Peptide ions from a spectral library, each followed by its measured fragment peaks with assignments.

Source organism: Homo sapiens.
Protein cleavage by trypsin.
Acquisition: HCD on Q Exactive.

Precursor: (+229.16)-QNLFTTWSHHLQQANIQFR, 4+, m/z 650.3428
120.081 56 immonium F
136.076 8
155.081 8
158.092 7 y1-NH3+
159.092 20 immonium W
169.134 10
175.119 20 y1+
183.149 10
197.128 10
217.155 7
230.170 54 tag ion
245.077 12
248.180 19
251.151 8 internal HL
314.207 30
323.235 7
357.227 8
358.160 13
358.229 22 b1+
376.276 35
400.276 10
414.290 9
444.275 10 a2+
446.740 21
450.246 11 y3+
472.271 100 b2+
485.306 14
489.359 15
501.278 10
527.856 10
541.852 34
544.800 12
557.360 23 a3+
563.330 10 y4+
576.391 21
585.355 64 b3+
588.310 24
599.370 10
601.342 10
612.355 9
626.370 8
632.923 9
646.921 15
670.866 14
677.373 16 y5+
703.334 12
711.442 17
714.898 26
728.416 13
732.426 18 b4+
748.411 14 y6+
755.414 24
761.413 8
764.430 15
775.963 11
797.437 8
817.481 8
832.380 15
876.468 16 y7+
892.471 10
987.497 8 y8-NH3+
1004.527 28 y8+
1117.610 24 y9+
1254.666 20 y10+
How sure: very strong, 99%

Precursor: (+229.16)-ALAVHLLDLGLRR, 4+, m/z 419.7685
120.081 9
133.043 4
143.118 3 internal AV-CO
149.024 18
166.061 3
171.113 2 internal AV
175.119 27 y1+
178.134 4
199.181 10 internal LL-CO
201.124 5 internal LD-CO
223.156 15 internal HL-CO
227.175 4 internal LL
229.118 3 internal LD
230.170 12 tag ion
237.135 3 internal VH
251.150 15 internal HL
251.166 4 y4++
273.213 10 a1+
297.167 3
299.196 3 y5-NH3++
301.208 34 b1+
307.709 68 y5++
314.193 3 y2-NH3+
342.202 4 internal LLD
345.224 3
346.224 5
361.232 14 b5++
364.893 6 y9+++
365.223 8 y6++
386.296 10 a2+
400.276 7
414.292 59 b2+
417.772 3 b6++
421.764 20 y7++
427.279 2 y3-NH3+
440.299 5 internal LGLR
457.334 12 a3+
458.309 11
478.306 28 y8++
479.262 9 internal HLLD
484.298 21 y4-NH3+
484.326 3
485.329 100 b3+
485.357 2
501.325 7 y4+
513.360 14
546.836 6 y9++
554.379 4
556.403 7 a4+
573.336 4
584.397 55 b4+
597.384 9 y5-NH3+
614.411 6 y5+
668.409 3
686.419 4
711.896 3
712.411 14 y6-NH3+
721.457 3 b5+
729.437 4 y6+
781.494 4
782.489 5
799.504 4
825.493 7 y7-NH3+
842.519 3 y7+
How sure: very strong, 99%

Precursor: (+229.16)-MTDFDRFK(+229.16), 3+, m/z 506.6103
120.081 43 immonium F
186.153 2
188.159 6
230.170 65 tag ion
235.108 2 internal DF-CO
248.180 5
255.109 5
259.155 2
263.102 5 internal DF
322.187 4
331.713 14 y3-NH3++
333.217 8 a1+
340.226 44 y3++
361.210 14 b1+
376.275 46 y1+
402.177 3
419.204 4 internal FDR
419.995 3
434.263 2 a2+
462.259 9 b2+
471.274 62 y5++
487.261 2
498.245 13 b6++
504.293 2
522.320 7
523.345 44 y2+
525.327 7
528.787 2 y6++
533.331 3
559.274 2 b3-H2O+
576.284 2
577.285 100 b3+
579.311 6 y7++
580.783 16
584.282 3
644.831 13
662.418 12 y3-NH3+
672.336 8
673.339 9
680.350 18
680.849 35
682.354 26
696.358 5 a4+
724.353 7 b4+
741.378 5
767.392 5
777.447 10 y4-NH3+
783.412 4
784.414 11
787.421 10
838.394 3
839.380 26 b5+
856.405 7
924.517 2 y5-NH3+
1185.545 5
1188.533 2
1190.562 3
1191.564 5
1201.567 7
1202.555 4
1203.562 11
1205.573 3
1207.584 5
1209.579 12
How sure: very strong, 99%

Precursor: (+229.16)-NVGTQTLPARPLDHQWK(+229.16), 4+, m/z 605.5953
120.081 6
136.076 9
159.092 3 immonium W
175.119 14
212.103 3
213.087 6
230.170 52 tag ion
233.128 3
248.180 32
270.122 5
292.173 9
300.688 11
325.199 3 internal PAR
336.705 7
344.213 25 b1+
376.276 59 y1+
406.728 7
415.286 3 a2+
415.731 6
416.264 3
443.281 16 b2+
487.271 3
500.303 25 b3+
529.819 3
551.847 12
557.323 3
560.325 10
562.355 40 y2+
572.864 3
573.358 10 a4+
573.845 100
583.340 12 b4-H2O+
584.314 9
598.332 3
601.350 19 b4+
619.360 9
633.336 6
646.339 3
650.360 23 internal PARPLD
673.387 7 y3-NH3+
690.414 9 y3+
701.417 5 a5+
729.409 17 b5+
738.917 44 y10++
765.362 3
782.424 7
787.423 9
788.433 9 b13-NH3++
795.458 3 y11++
796.951 45 b13++
812.446 11 b6-H2O+
827.470 13 y4+
830.459 16 b6+
845.975 3 y12++
865.475 10 b14++
915.477 3
990.565 3
991.569 8
992.560 9
1052.592 6
1053.589 6
1055.620 8
1319.697 3
1435.765 6
How sure: very strong, 99%